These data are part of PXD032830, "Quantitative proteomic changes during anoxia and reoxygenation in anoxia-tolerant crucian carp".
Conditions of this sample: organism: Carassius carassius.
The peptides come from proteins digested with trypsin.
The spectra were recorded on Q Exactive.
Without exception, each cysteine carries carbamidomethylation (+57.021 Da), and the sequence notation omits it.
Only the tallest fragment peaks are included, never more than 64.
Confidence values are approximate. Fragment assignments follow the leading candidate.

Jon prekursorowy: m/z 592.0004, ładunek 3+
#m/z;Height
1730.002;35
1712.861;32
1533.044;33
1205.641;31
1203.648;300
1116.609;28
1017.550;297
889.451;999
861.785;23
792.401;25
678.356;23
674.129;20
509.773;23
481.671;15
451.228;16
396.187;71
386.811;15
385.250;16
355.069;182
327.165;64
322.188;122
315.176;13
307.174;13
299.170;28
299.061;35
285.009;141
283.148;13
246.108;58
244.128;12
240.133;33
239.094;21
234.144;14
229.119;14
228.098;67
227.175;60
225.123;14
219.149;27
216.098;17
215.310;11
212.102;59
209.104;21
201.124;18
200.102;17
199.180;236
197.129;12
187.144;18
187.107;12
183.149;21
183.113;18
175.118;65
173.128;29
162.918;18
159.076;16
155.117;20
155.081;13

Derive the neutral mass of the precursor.
In daltons, 1772.979, from (m/z − 1.00728) × 3.

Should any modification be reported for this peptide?
Nope.

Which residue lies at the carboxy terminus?
That is arginine (R).

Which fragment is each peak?
159.076 internal GT; 173.128 internal LS-CO; 175.118 y1; 183.113 internal LS-H2O; 187.107 internal VS; 199.180 a2; 201.124 internal LS; 212.102 internal PN; 227.175 b2; 228.098 internal SGT-H2O; 246.108 internal SGT; 322.188 y2; 451.228 y3; 678.356 y5; 792.401 y6; 889.451 y7; 1017.550 y8; 1116.609 y9; 1203.648 y10

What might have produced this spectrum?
{"ILSGTVSVKPNVQEFR": "99%"}

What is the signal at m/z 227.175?
The annotation at m/z 227.175 is b2, which stands for the first 2 residues (IL), charge 1+.

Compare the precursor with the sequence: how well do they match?
Theoretical m/z = 592.0001, thus error = +0.5 ppm.

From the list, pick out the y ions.
y1, y2, y3, y5, y6, y7, y8, y9 and y10.